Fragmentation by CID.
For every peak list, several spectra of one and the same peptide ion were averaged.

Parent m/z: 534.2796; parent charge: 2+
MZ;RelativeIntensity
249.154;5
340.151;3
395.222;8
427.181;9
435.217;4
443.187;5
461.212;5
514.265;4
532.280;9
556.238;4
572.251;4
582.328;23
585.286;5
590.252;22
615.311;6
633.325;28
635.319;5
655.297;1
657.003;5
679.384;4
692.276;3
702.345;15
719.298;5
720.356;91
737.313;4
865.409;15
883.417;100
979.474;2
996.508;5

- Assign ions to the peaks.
  y7 = 883.417, y6 = 720.356, y5 = 633.325, y6-H2O = 702.345, y7-H2O = 865.409, y4 = 532.280, STHT internal = 427.181, y3 = 395.222, y5-H2O = 615.311, y8 = 996.508, y4-H2O = 514.265, b4 = 435.217, THT internal = 340.151, y8-NH3 = 979.474

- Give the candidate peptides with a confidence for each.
  ALYSTHTFK
Match probability: 99%

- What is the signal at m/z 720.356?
  That's y6 at m/z 720.356, in other words the last 6 residues (STHTFK), charge 1+.

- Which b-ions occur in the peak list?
  b4.